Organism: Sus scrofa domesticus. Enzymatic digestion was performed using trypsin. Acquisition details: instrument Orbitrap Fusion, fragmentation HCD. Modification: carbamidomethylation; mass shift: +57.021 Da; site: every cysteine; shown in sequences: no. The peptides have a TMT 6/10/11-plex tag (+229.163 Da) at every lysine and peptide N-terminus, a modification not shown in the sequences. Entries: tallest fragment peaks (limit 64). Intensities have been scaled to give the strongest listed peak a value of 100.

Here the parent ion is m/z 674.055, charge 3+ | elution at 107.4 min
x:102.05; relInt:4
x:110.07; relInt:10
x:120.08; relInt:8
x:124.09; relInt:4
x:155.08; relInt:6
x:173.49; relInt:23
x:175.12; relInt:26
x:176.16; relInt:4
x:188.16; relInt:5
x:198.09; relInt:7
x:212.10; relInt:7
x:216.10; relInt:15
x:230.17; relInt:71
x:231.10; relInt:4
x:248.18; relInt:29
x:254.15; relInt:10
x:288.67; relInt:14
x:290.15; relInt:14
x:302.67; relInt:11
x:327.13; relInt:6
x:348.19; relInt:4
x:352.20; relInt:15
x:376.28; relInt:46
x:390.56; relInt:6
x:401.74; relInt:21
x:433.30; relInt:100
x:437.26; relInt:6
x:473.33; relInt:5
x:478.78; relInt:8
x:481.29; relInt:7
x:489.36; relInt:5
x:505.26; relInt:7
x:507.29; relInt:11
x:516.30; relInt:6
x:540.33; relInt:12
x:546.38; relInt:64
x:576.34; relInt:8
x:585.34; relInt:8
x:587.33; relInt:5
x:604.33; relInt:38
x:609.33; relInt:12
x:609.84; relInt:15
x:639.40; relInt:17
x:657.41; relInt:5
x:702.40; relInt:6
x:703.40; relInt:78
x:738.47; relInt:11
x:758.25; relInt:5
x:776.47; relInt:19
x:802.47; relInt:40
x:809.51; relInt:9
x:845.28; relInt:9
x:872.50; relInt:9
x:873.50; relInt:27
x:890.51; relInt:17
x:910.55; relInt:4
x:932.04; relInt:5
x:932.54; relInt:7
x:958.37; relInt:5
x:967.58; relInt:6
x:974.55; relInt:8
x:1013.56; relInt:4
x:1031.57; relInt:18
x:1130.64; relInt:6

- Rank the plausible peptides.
    AM(+15.99)GVVVATGVNTEIGK (0.99)

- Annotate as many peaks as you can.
  102.05 → E immonium
198.09 → internal-NT-H2O
216.10 → internal-NT
230.17 → cleaved tag
231.10 → internal-TE
376.28 → y1
433.30 → y2
505.26 → b3
540.33 → b4-CH4SO
546.38 → y3
576.34 → a4
604.33 → b4
639.40 → b5-CH4SO
657.41 → y4-H2O
703.40 → b5
738.47 → b6-CH4SO
776.47 → y5
802.47 → b6
809.51 → b7-CH4SO
872.50 → y6-H2O
873.50 → b7
890.51 → y6
910.55 → b8-CH4SO
967.58 → b9-CH4SO
974.55 → b8
1013.56 → b9-H2O
1031.57 → b9
1130.64 → b10